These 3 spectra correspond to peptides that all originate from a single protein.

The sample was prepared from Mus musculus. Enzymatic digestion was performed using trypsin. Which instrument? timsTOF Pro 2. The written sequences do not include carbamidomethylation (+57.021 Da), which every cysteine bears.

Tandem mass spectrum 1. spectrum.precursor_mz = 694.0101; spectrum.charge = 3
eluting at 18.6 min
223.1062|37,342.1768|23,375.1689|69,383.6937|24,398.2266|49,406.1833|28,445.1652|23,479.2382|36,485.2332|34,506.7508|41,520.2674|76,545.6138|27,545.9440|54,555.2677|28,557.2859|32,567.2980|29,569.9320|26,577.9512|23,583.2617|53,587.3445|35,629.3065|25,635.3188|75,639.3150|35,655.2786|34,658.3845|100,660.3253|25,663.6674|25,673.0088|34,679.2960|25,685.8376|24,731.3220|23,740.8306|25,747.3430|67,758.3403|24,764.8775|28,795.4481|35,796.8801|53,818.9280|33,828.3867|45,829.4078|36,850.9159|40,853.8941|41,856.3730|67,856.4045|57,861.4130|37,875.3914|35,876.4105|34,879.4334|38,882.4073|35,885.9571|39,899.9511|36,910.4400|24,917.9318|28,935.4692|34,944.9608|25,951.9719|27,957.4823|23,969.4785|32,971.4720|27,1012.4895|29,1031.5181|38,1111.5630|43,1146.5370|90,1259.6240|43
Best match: INM(ox)AHLCIVGCHAVNGVAK
Confidence: near certain, 99%
Next best: none found
Marked peaks:
223.1062|37 none,342.1768|23 internal AVNG,375.1689|69 b3,383.6937|24 none,398.2266|49 y8(2+),406.1833|28 none,445.1652|23 none,479.2382|36 none,485.2332|34 b8(2+),506.7508|41 y10(2+),520.2674|76 none,545.6138|27 none,545.9440|54 none,555.2677|28 a5,557.2859|32 none,567.2980|29 none,569.9320|26 none,577.9512|23 none,583.2617|53 b5,587.3445|35 y6,629.3065|25 none,635.3188|75 none,639.3150|35 none,655.2786|34 none,658.3845|100 y7,660.3253|25 none,663.6674|25 none,673.0088|34 none,679.2960|25 none,685.8376|24 none,731.3220|23 none,740.8306|25 none,747.3430|67 b13(2+),758.3403|24 none,764.8775|28 none,795.4481|35 y8,796.8801|53 b14(2+),818.9280|33 none,828.3867|45 a7,829.4078|36 none,850.9159|40 none,853.8941|41 b15(2+),856.3730|67 b7,856.4045|57 none,861.4130|37 none,875.3914|35 none,876.4105|34 none,879.4334|38 none,882.4073|35 b16(2+),885.9571|39 none,899.9511|36 none,910.4400|24 none,917.9318|28 none,935.4692|34 none,944.9608|25 none,951.9719|27 none,957.4823|23 none,969.4785|32 none,971.4720|27 none,1012.4895|29 y10,1031.5181|38 none,1111.5630|43 y11,1146.5370|90 none,1259.6240|43 none

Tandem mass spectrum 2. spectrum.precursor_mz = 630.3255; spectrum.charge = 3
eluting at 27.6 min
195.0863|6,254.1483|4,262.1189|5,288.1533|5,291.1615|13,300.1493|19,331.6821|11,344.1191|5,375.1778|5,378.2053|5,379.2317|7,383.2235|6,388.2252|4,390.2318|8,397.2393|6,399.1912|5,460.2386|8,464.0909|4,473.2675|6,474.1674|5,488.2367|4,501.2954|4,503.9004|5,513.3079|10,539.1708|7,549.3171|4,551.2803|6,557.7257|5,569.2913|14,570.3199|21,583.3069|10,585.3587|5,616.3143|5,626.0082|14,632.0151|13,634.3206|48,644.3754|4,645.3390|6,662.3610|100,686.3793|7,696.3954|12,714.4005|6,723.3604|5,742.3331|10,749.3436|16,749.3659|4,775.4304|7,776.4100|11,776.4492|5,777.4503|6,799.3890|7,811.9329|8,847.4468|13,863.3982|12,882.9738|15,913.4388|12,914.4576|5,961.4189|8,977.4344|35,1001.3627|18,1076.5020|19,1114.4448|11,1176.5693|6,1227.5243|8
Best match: LITSVAEVVNNDPM(ox)VGSK
Confidence: near certain, 99%
Next best: none found
Marked peaks:
195.0863|6 none,254.1483|4 none,262.1189|5 none,288.1533|5 internal TSV,291.1615|13 y3,300.1493|19 none,331.6821|11 none,344.1191|5 internal NND,375.1778|5 y7(2+),378.2053|5 none,379.2317|7 none,383.2235|6 none,388.2252|4 none,390.2318|8 y4,397.2393|6 b4-H2O,399.1912|5 none,460.2386|8 none,464.0909|4 none,473.2675|6 y5-CH4SO,474.1674|5 internal NDPM(ox),488.2367|4 none,501.2954|4 none,503.9004|5 none,513.3079|10 none,539.1708|7 none,549.3171|4 none,551.2803|6 none,557.7257|5 none,569.2913|14 none,570.3199|21 y6-CH4SO,583.3069|10 none,585.3587|5 b6,616.3143|5 y6-H2O,626.0082|14 none,632.0151|13 none,634.3206|48 y6,644.3754|4 none,645.3390|6 none,662.3610|100 none,686.3793|7 none,696.3954|12 b7-H2O,714.4005|6 b7,723.3604|5 none,742.3331|10 none,749.3436|16 y7,749.3659|4 none,775.4304|7 none,776.4100|11 none,776.4492|5 none,777.4503|6 none,799.3890|7 y8-CH4SO,811.9329|8 none,847.4468|13 none,863.3982|12 y8,882.9738|15 none,913.4388|12 y9-CH4SO,914.4576|5 none,961.4189|8 none,977.4344|35 y9,1001.3627|18 none,1076.5020|19 y10,1114.4448|11 none,1176.5693|6 none,1227.5243|8 none

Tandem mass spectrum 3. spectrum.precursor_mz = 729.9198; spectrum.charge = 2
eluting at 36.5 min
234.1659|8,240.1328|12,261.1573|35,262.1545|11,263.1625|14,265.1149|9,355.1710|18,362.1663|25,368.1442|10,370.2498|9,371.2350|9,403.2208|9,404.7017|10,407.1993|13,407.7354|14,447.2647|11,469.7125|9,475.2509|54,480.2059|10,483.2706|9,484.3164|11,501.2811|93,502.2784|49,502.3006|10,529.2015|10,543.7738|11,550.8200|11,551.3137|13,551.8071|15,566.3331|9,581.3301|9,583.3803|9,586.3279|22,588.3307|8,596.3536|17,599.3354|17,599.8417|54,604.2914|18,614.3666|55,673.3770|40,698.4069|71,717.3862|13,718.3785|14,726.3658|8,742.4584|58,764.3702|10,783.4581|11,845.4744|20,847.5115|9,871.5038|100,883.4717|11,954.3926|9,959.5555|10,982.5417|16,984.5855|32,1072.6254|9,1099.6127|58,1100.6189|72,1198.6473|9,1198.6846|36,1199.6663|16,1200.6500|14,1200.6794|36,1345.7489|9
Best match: IFVDIEKLPWAK
Confidence: near certain, 99%
Next best: none found
Marked peaks:
234.1659|8 none,240.1328|12 none,261.1573|35 b2,262.1545|11 none,263.1625|14 none,265.1149|9 none,355.1710|18 none,362.1663|25 none,368.1442|10 none,370.2498|9 none,371.2350|9 none,403.2208|9 none,404.7017|10 none,407.1993|13 none,407.7354|14 none,447.2647|11 none,469.7125|9 none,475.2509|54 b4,480.2059|10 none,483.2706|9 y4-H2O,484.3164|11 none,501.2811|93 y4,502.2784|49 none,502.3006|10 none,529.2015|10 none,543.7738|11 none,550.8200|11 none,551.3137|13 none,551.8071|15 none,566.3331|9 none,581.3301|9 none,583.3803|9 none,586.3279|22 none,588.3307|8 b5,596.3536|17 none,599.3354|17 none,599.8417|54 y10(2+),604.2914|18 none,614.3666|55 y5,673.3770|40 y11(2+),698.4069|71 none,717.3862|13 b6,718.3785|14 none,726.3658|8 none,742.4584|58 y6,764.3702|10 none,783.4581|11 none,845.4744|20 b7,847.5115|9 none,871.5038|100 y7,883.4717|11 none,954.3926|9 none,959.5555|10 none,982.5417|16 none,984.5855|32 y8,1072.6254|9 none,1099.6127|58 y9,1100.6189|72 y9 13C,1198.6473|9 none,1198.6846|36 y10,1199.6663|16 none,1200.6500|14 none,1200.6794|36 none,1345.7489|9 y11

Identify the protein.
Glycogen phosphorylase, liver form (Pygl, Q9ET01).

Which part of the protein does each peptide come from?
IFVDIEKLPWAK (353-364), INMAHLCIVGCHAVNGVAK (440-458), LITSVAEVVNNDPMVGSK (623-640).

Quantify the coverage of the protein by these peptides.
Of 850 residues, they cover 49 (6%).